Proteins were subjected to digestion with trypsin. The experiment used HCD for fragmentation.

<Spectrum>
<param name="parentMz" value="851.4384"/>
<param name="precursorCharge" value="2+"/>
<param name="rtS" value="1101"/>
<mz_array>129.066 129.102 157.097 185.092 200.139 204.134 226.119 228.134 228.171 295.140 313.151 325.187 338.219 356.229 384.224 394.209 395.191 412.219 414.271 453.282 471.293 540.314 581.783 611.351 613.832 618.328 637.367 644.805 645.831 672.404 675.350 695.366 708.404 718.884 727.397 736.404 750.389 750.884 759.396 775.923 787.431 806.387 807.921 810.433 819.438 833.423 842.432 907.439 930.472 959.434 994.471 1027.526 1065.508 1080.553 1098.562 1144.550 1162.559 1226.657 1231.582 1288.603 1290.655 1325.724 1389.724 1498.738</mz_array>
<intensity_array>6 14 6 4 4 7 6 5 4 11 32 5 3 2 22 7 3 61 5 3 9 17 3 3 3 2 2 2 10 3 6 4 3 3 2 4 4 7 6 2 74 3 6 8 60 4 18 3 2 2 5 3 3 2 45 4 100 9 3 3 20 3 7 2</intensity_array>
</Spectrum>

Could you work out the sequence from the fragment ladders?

The 2+ precursor ion, m/z 851.4384, has neutral mass 1700.862 Da.

The y ions, taken from the C-terminus, build up from water plus a proton (19.018):
y2 204.134: +185.116 = a gap that could be G + K
y4 414.271: +210.137 = a gap that could be L/I + P
y5 471.293: +57.022 = G
y6 618.328: +147.035 = M(+15.99)
y7 675.350: +57.022 = G
y8 806.387: +131.037 = M
y9 907.439: +101.052 = T
y10 994.471: +87.032 = S
y11 1065.508: +71.037 = A
y12 1162.559: +97.051 = P
y13 1290.655: +128.096 = K
y14 1389.724: +99.069 = V
MH+ - last y ion: 312.15 = a stretch that the mass alone does not identify

For the b series, read from the N-terminus and start from a proton (1.007):
b2 185.092: +184.085 = a gap that could be P + S
b3 313.151: +128.059 = Q
b4 412.219: +99.068 = V
b5 540.314: +128.095 = K
b6 637.367: +97.053 = P
b7 708.404: +71.037 = A
b ion 1027.526: +319.122 = a stretch that the mass alone does not identify
b ion 1231.582: +204.056 = a gap that could be G + M(+15.99)
b ion 1288.603: +57.021 = G
b ion 1498.738: +210.135 = a gap that could be L/I + P
Between the last b ion and the whole peptide (MH+ - H2O): 185.12 = a gap that could be G + K

So far the sequence reads (184.085 Da)QVKPASTMGM[Oxidation]G(210.135 Da)(185.116 Da), with masses in place of the unread parts.

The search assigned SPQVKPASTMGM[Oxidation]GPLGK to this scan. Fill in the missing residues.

184.085 = SP (calculated 184.085)
210.135 = PL (calculated 210.137)
185.116 = GK (calculated 185.116)
Total: 1700.859 Da calculated, 1700.862 Da from the precursor.

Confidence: 0.99
Fragment ions: 204.13 [y2], 414.27 [y4], 471.29 [y5], 618.33 [y6], 675.35 [y7], 806.39 [y8], 907.44 [y9], 994.47 [y10], 1065.51 [y11], 1162.56 [y12], 581.78 [y12++], 1290.66 [y13], 645.83 [y13++], 1389.72 [y14], 695.37 [y14++], 759.40 [y15++], 807.92 [y16++], 185.09 [b2], 313.15 [b3], 412.22 [b4], 540.31 [b5], 637.37 [b6], 708.40 [b7], 1027.53 [b10], 1231.58 [b12], 1288.60 [b13], 644.81 [b13++], 1498.74 [b15], 129.10 [y1-H2O], 611.35 [y7-CH4SO], 930.47 [y10-CH4SO], 1098.56 [y12-CH4SO], 1144.55 [y12-H2O], 1226.66 [y13-CH4SO], 613.83 [y13-CH4SO++], 1325.72 [y14-CH4SO], 727.40 [y15-CH4SO++], 750.39 [y15-H2O++], 750.88 [y15-NH3++], 775.92 [y16-CH4SO++], 295.14 [b3-H2O], 394.21 [b4-H2O], 395.19 [b4-NH3], 157.10 [a2], 384.22 [a4], 819.44 [precursor-CH4SO++], 842.43 [precursor-H2O++], 200.14 [int(QV-CO)], 226.12 [int(PQ)], 228.13 [int(QV)], 228.17 [int(VK)], 325.19 [int(PQV)], 356.23 [int(QVK)], 453.28 [int(PQVK)]